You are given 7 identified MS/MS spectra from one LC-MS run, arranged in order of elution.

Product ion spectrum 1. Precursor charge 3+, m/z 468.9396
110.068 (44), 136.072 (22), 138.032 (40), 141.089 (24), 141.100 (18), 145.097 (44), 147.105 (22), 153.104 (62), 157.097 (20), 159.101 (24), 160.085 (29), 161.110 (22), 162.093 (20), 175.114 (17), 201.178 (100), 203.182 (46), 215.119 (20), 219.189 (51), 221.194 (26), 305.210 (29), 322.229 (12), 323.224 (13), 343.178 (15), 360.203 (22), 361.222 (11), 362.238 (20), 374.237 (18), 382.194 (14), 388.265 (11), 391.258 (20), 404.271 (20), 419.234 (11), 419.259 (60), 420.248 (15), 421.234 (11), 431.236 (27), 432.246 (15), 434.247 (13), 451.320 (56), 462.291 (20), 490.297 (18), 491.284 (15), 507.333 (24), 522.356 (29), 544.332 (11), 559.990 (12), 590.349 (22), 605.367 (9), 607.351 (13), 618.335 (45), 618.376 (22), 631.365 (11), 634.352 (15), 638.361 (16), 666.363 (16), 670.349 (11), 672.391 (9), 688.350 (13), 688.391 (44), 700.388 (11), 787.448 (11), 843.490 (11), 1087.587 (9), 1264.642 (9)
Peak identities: 360.203 y(4), 431.236 y(5), 787.448 y(9), 362.238 b(1), 419.259 b(2), 490.297 b(3), 215.119 y(2)-NH3, 343.178 y(4)-NH3
Leading candidate: (itraq8)-GGAQVGSIAAGGR 0.90
Molecular formula: C51[13C]7H101N20[15N]O19; Calculated monoisotopic mass: 1403.7788 Da; Bonds covered: 6 of 12; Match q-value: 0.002; Order not shown by the fragments: V5-I8, A10-R13

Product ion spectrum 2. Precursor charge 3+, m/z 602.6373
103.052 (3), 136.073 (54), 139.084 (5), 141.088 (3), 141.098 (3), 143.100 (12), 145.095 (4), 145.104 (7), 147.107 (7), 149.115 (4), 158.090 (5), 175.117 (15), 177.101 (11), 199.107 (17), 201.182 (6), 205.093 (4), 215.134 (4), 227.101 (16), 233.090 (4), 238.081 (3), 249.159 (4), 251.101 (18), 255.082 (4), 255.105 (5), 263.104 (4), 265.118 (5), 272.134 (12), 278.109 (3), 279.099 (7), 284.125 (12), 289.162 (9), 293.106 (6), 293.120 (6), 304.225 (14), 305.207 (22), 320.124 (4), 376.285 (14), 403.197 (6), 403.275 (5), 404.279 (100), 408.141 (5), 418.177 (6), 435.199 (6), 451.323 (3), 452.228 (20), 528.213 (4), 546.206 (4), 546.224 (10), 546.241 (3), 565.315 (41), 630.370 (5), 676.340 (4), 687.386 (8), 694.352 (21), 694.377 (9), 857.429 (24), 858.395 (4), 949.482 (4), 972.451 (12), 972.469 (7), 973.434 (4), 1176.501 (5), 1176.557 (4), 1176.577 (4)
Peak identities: 175.117 y(1), 289.162 y(2), 452.228 y(3), 565.315 y(4), 694.352 y(5), 857.429 y(6), 972.451 y(7), 404.279 b(1), 630.370 b(3), 687.386 b(4), 949.482 b(6), 158.090 y(1)-NH3, 272.134 y(2)-NH3, 435.199 y(3)-NH3, 676.340 y(5)-H2O, 376.285 a(1), 199.107 int. PE-CO, 227.101 int. PE, 251.101 int. DY-CO, 263.104 int. FD, 279.099 int. DY, 284.125 int. PEG, 320.124 int. GFD, 408.141 int. DYE, 136.073 immonium Y
Leading candidate: (itraq8)-VPEGFDYELYNR 0.99
Molecular formula: C76[13C]7H120N19[15N]O25; Calculated monoisotopic mass: 1804.8939 Da; Bonds covered: 10 of 11; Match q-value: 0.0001; Species: Arachis hypogaea; Order not shown by the fragments: P2-E3

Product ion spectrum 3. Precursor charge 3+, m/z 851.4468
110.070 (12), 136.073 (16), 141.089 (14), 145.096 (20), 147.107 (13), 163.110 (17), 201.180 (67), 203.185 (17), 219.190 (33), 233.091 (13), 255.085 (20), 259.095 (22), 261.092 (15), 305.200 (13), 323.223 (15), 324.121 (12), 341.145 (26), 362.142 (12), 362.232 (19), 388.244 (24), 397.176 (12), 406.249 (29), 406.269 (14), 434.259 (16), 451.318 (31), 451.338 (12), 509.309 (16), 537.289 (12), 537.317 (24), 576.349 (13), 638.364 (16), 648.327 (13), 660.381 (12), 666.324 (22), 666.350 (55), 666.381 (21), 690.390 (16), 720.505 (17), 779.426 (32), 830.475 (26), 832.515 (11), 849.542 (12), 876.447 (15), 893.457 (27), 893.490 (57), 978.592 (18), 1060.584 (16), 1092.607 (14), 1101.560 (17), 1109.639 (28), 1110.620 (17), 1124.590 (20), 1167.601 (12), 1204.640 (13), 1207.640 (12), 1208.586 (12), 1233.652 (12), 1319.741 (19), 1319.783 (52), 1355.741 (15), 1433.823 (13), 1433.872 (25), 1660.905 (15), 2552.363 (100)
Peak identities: 451.318 y(1), 720.505 y(3), 849.542 y(4), 978.592 y(5), 1109.639 y(6), 1319.783 y(8), 660.381 y(8)++, 1433.823 y(9), 666.350 b(3), 779.426 b(4), 893.457 b(5), 832.515 y(4)-NH3, 1092.607 y(6)-NH3, 648.327 b(3)-H2O, 876.447 b(5)-NH3, 1101.560 b(7)-H2O, 509.309 a(2), 2552.363 prec, 341.145 int. NPE
Leading candidate: (itraq8)-TMEINPENPIMEELRK(itraq8) 0.99
Molecular formula: C96[13C]14H186N28[15N]2O34S2; Calculated monoisotopic mass: 2551.3600 Da; Bonds covered: 10 of 15; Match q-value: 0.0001; Order not shown by the fragments: T1-E3, P6-E7, P9-I10, L14-R15

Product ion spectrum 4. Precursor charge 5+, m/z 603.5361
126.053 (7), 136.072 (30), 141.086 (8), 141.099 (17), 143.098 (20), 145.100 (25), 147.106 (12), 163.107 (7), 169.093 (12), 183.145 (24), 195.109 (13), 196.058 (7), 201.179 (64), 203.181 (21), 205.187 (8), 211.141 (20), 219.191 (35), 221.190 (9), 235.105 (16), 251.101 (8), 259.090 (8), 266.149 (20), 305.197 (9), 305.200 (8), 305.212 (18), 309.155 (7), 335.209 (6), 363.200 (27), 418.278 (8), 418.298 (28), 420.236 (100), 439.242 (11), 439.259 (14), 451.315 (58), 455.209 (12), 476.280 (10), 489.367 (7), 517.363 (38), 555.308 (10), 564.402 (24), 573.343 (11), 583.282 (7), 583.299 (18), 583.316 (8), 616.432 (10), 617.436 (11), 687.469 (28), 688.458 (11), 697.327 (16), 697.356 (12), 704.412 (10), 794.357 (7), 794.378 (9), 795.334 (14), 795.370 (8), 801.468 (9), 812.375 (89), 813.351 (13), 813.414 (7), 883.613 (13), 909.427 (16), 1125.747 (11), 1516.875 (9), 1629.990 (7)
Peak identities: 451.315 y(1), 883.613 y(2), 1125.747 y(4), 1516.875 y(7), 1629.990 y(8), 420.236 b(1), 583.299 b(2), 697.356 b(3), 812.375 b(4), 909.427 b(5), 794.357 b(4)-H2O, 795.334 b(4)-NH3, 555.308 a(2), 266.149 int. PPA, 363.200 int. PPPA, 305.212 tag ion
Leading candidate: (itraq8)-DYNDPPPAPLIDFEELK(itraq8)K(itraq8) 0.99
Molecular formula: C118[13C]21H217N30[15N]3O40; Calculated monoisotopic mass: 3012.6576 Da; Bonds covered: 10 of 17; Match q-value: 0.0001; Order not shown by the fragments: P6-L10, D12-E14, E15-L16

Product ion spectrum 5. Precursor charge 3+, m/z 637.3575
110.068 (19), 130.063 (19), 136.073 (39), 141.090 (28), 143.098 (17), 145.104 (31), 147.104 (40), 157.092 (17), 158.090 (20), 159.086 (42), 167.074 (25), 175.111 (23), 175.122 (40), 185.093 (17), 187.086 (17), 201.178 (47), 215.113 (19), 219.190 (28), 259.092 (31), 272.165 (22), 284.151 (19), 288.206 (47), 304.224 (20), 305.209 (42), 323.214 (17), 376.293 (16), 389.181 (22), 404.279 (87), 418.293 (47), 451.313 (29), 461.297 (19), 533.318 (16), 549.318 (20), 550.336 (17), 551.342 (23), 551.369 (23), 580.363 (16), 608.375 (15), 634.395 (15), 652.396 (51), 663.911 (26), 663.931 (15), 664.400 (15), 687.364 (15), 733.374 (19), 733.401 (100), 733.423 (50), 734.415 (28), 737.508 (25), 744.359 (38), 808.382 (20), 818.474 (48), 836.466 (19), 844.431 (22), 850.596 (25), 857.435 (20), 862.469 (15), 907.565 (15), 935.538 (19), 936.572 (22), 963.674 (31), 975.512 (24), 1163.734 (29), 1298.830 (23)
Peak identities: 175.122 y(1), 549.318 y(5), 733.401 y(7), 975.512 y(9), 404.279 b(1), 551.342 b(2), 652.396 b(3), 836.466 b(5), 935.538 b(6), 158.090 y(1)-NH3, 215.113 y(2)-NH3, 844.431 y(8)-H2O, 634.395 b(3)-H2O, 818.474 b(5)-H2O, 376.293 a(1), 389.181 int. PSFG, 305.209 tag ion
Leading candidate: (itraq8)-VFTPSVIEPSFGIGR 0.99
Molecular formula: C82[13C]7H140N21[15N]O24; Calculated monoisotopic mass: 1909.0616 Da; Bonds covered: 8 of 14; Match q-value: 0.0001; Species: Arachis hypogaea; Order not shown by the fragments: P4-S5, I7-E8, P9-S10, F11-G14

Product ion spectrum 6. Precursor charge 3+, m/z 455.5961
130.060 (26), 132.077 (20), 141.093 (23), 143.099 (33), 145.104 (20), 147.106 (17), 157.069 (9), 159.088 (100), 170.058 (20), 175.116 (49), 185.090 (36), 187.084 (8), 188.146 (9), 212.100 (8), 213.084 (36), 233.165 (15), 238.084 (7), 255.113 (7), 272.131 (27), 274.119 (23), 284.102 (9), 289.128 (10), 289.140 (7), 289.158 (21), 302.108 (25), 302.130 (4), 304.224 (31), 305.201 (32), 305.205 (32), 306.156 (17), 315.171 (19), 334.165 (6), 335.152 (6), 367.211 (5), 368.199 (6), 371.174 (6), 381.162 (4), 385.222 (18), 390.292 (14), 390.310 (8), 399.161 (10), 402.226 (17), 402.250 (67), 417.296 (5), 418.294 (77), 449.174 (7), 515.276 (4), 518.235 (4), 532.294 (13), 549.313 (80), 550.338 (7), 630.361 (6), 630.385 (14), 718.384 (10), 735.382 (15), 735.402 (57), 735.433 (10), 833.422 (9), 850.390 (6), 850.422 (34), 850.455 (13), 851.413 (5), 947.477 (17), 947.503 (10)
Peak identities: 175.116 y(1), 289.158 y(2), 402.250 y(3), 549.313 y(4), 735.402 y(5), 368.199 y(5)++, 850.422 y(6), 947.477 y(7), 418.294 b(1), 630.385 b(3), 272.131 y(2)-NH3, 385.222 y(3)-NH3, 532.294 y(4)-NH3
Leading candidate: (itraq8)-IPDWFLNR 0.99
Molecular formula: C58[13C]7H97N16[15N]O15; Calculated monoisotopic mass: 1363.7555 Da; Bonds covered: 7 of 7; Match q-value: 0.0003; Order not shown by the fragments: none

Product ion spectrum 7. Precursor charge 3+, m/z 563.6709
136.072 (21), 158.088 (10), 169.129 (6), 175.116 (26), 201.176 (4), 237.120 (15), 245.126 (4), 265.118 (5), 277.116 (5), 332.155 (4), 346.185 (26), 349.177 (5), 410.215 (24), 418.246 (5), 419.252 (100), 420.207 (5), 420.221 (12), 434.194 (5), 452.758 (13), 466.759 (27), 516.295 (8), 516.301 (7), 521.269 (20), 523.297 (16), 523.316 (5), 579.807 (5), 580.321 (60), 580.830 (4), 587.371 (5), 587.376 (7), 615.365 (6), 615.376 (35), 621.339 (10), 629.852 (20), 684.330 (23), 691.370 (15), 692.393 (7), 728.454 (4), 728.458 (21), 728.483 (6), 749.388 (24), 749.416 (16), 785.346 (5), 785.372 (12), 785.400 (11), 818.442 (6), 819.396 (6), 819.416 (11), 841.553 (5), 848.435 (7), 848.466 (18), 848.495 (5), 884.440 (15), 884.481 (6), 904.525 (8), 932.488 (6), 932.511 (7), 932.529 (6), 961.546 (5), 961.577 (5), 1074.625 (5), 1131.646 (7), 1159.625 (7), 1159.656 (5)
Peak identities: 175.116 y(1), 621.339 y(5), 749.388 y(7), 848.466 y(8), 961.546 y(9), 1074.625 y(10), 419.252 b(1), 516.301 b(2), 615.376 b(3), 728.458 b(4), 841.553 b(5), 587.376 a(3)
Leading candidate: (itraq8)-NPVIIVGAGIFER 0.99
Molecular formula: C71[13C]7H129N20[15N]O20; Calculated monoisotopic mass: 1687.9928 Da; Bonds covered: 8 of 12; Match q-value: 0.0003; Order not shown by the fragments: G7-A8, G9-E12
Probably co-isolated: (itraq8)-RDDQILNVLVTYTASSR, charge 4, m/z 564.56; its peaks: 420.221 y(4), 521.269 y(5), 684.330 y(6), 785.372 y(7), 884.440 y(8), 932.511 b(5)

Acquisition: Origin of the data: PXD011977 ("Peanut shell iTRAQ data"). Material from Arachis hypogaea was analysed. Sample details: run type: fraction series; material: shell; extract: high-pH reversed-phase peptide fraction; itraq channels: mixed treatment conditions. Peptides were generated by digestion with trypsin. Data were collected on TripleTOF 5600.